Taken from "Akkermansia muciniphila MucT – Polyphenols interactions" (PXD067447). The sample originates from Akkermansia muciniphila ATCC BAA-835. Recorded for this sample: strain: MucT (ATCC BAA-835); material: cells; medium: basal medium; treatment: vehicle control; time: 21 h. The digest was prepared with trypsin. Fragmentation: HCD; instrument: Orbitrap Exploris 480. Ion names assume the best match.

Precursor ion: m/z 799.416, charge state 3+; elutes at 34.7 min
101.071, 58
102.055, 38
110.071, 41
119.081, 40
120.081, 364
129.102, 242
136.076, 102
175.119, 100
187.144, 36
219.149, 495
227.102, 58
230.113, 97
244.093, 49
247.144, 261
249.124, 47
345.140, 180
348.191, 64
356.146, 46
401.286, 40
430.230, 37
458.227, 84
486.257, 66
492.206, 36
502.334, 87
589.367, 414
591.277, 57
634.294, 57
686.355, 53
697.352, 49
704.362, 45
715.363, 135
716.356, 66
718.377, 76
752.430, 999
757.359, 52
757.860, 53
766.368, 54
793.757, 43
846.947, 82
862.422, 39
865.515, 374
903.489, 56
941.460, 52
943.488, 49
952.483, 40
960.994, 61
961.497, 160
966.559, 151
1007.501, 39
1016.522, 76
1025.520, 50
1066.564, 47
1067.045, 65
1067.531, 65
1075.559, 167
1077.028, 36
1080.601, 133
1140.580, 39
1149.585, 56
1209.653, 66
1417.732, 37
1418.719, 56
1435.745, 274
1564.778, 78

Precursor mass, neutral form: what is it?
That works out to 2395.226 Da: (m/z − 1.00728) × 3.

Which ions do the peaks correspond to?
{"175.119": "y1 +R", "401.286": "y3 +LL", "502.334": "y4 +T", "589.367": "y5 +S", "752.430": "y6 +Y", "865.515": "y7 +L", "966.559": "y8 +T", "1080.601": "y9 +N", "1209.653": "y10 +E", "1435.745": "y12 +PE", "718.377": "y12^2", "1564.778": "y13 +E", "846.947": "y14^2 +K", "903.489": "y15^2 +I", "960.994": "y16^2 +D", "1075.559": "y18^2 +TQ", "247.144": "b2 +VF", "348.191": "b3 +T", "591.277": "b5 +QD", "704.362": "b6 +I", "961.497": "b8 +KE", "766.368": "b13^2", "1417.732": "y12-H2O", "1418.719": "y12-NH3", "952.483": "y16-NH3^2", "1016.522": "y17-NH3^2", "1067.045": "y18-NH3^2", "1140.580": "y19-NH3^2", "686.355": "b6-H2O", "943.488": "b8-H2O", "757.359": "b13-H2O^2", "757.860": "b13-NH3^2", "219.149": "a2", "227.102": "internal-EP", "230.113": "internal-TQ", "244.093": "internal-QD", "249.124": "internal-FT", "345.140": "internal-TQD", "356.146": "internal-EPE", "458.227": "internal-TQDI", "486.257": "internal-DIKE", "492.206": "internal-FTQD", "101.071": "Q immonium", "102.055": "E immonium", "120.081": "F immonium", "136.076": "Y immonium"}

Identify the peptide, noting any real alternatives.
{"VFTQDIKEPEENTLYSTLLR": "99%"}

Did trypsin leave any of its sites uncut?
The missed-cleavage count is 1, with no cut after K7.

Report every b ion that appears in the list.
b2, b3, b5, b6, b8 and b13.